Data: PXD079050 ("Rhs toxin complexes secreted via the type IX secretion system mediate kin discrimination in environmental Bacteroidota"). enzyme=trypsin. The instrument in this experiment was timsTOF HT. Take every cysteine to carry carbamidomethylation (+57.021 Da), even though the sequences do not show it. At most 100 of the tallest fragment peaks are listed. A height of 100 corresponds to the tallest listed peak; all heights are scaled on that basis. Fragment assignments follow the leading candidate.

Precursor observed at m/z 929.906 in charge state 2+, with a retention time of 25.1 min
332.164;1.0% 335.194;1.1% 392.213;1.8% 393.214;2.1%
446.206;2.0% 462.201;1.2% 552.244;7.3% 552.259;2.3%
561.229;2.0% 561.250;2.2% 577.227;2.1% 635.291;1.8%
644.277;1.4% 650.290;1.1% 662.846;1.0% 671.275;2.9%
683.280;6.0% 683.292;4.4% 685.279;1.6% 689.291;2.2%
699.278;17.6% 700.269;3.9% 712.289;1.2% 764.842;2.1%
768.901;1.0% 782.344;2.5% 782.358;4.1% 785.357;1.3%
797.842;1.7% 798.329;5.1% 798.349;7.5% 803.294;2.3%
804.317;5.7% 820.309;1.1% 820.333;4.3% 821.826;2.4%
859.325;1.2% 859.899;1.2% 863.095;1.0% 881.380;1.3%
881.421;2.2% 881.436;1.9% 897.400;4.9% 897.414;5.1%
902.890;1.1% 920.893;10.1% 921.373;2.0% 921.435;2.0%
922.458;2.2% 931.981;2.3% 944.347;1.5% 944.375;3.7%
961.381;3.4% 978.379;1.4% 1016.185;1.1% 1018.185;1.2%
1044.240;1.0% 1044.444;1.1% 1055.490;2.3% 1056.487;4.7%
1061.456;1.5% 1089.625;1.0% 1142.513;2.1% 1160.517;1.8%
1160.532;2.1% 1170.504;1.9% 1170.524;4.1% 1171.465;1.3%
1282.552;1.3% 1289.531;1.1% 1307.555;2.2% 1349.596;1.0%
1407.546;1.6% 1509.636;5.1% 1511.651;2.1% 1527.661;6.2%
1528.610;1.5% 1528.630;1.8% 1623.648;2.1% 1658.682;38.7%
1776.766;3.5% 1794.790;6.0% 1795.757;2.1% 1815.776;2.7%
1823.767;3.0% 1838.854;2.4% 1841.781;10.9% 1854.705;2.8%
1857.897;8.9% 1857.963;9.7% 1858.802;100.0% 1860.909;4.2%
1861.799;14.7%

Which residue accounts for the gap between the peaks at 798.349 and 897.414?
The gap is 99.065, which matches valine (V), residue mass 99.068.

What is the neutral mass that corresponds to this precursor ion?
1857.797 Da = 2 × (m/z − 1.00728).

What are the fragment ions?
335.194 is y3 +STK, 392.213 is y4 +G, 552.244 is y5 +C, 699.278 is y6 +M[Oxidation], 798.349 is y7 +V, 897.414 is y8 +V, 1055.490 is y10 +GT, 1170.504 is y11 +D, 1658.682 is y15, 332.164 is b3 +TVM, 446.206 is b4 +N, 561.229 is b5 +D, 689.291 is b6 +Q, 804.317 is b7 +D, 1061.456 is b10 +GTV, 1160.532 is b11 +V, 1307.555 is b12 +M[Oxidation], 1349.596 is y13-CH4SO, 1509.636 is y14-H2O, 671.275 is b6-H2O, 944.375 is b9-H2O, 1142.513 is b11-H2O, 920.893 is precursor-H2O(2+), 1858.802 is precursor

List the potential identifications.
TVMNDQDGTVVM[Oxidation]CGSTK
Posterior probability: 99%